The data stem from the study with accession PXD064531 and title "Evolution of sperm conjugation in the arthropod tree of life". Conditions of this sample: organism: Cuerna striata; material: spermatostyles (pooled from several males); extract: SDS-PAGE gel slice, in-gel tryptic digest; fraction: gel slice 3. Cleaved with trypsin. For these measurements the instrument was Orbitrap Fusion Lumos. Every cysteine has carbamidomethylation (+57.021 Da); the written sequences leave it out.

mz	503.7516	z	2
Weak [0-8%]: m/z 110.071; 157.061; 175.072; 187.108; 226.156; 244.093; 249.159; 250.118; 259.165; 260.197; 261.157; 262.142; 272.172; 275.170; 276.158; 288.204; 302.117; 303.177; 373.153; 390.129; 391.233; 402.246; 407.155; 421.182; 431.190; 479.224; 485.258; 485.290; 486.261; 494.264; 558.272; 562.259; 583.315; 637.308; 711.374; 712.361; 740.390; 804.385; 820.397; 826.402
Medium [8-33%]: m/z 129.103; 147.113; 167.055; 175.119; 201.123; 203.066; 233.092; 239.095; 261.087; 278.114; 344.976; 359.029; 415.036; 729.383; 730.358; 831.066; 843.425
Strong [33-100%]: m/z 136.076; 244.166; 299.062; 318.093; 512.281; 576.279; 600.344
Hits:
1. YNEPTVQR, 99%
PTMs: none
Molecular formula: C43H67N13O15
Calculated mass: 1005.4880 Da
Error: +0.7 ppm
Share of listed intensity explained: 35%
Measured neutral mass: 1005.489 Da
Order taken from the database: P4-T5
Peak annotations:
136.076,imm(Y)
175.119,y1
250.118,a2
261.087,b2-NH3
278.114,b2
303.177,y2
390.129,b3-NH3
402.246,y3
407.155,b3
486.261,y4-NH3
583.315,y5-NH3
600.344,y5
711.374,y6-H2O
712.361,y6-NH3
729.383,y6
826.402,y7-NH3
843.425,y7
Looks chimeric with: SDDLPGM[Oxidation]AGK, 2+, precursor 503.73. Ions: y1 147.113, b2 203.066, y3 275.170, b3 318.093, y5 479.224, y6 576.279, y8 804.385